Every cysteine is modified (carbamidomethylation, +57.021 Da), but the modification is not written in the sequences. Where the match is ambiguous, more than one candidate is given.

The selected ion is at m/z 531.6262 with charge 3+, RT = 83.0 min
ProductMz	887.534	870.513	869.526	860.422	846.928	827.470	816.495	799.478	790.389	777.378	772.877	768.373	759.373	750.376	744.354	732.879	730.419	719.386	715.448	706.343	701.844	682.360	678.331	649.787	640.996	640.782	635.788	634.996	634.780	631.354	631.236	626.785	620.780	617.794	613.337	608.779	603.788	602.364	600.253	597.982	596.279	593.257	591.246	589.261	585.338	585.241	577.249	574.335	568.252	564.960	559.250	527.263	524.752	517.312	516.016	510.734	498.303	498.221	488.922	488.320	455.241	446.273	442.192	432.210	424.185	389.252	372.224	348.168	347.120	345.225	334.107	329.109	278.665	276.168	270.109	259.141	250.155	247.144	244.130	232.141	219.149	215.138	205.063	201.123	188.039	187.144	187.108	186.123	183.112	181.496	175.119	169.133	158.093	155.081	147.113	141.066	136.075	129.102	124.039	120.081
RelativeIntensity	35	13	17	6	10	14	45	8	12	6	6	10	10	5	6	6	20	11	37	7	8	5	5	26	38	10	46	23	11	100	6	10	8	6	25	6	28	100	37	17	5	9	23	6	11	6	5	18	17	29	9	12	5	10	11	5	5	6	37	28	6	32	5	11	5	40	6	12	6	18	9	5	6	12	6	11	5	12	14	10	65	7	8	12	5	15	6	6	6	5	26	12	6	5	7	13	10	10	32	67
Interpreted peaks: {"y1 +R": 175.119, "y2 +T": 276.168, "y3 +I": 389.252, "y4 +V": 488.320, "y5 +N": 602.364, "y6 +L": 715.448, "y7 +T": 816.495, "y8 +A": 887.534, "b2 +FV": 247.144, "b6": 593.257, "b7 +L": 706.343, "b8 +A": 777.378, "y1-NH3": 158.093, "y2-NH3": 259.141, "y3-NH3": 372.224, "y3-H2O 2+": 186.123, "y5-NH3": 585.338, "y8-H2O": 869.526, "y8-NH3": 870.513, "b8-H2O": 759.373, "b9-H2O": 860.422, "a2": 219.149, "int SSDG": 347.120, "F immonium": 120.081}
Assignment: FVSSDGLATLNVITR
Match confidence: confident
Modifications: none
Molecular formula: C70H117N19O23
Explained intensity: 36%
Bond coverage: 10 of 14
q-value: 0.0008
Protein: Uncharacterized protein (KIW84_064018, A0A9D5AAH8)
Location: 129-143
Organism: Pisum sativum
Observed mass: 1591.857 Da
Residues the ladder does not order: F1-V2, S3-G6

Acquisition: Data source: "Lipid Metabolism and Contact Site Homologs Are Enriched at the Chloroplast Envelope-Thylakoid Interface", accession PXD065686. The origin of the sample is Lathyrus oleraceus. Pea chloroplasts were lysed, and membranes were separated on discontinuous then continuous sucrose gradients. Fractions were TCA-precipitated, gel-loaded and digested in-gel with trypsin. Peptides were run by nano-LC-MS/MS on a CSH C18 column with an Orbitrap Eclipse and searched with Mascot. Experimental condition: material: chloroplast membrane fraction; extract: sucrose gradient membrane fraction, in-gel tryptic digest. Enzyme used for proteolysis: trypsin. Acquired on Orbitrap Eclipse.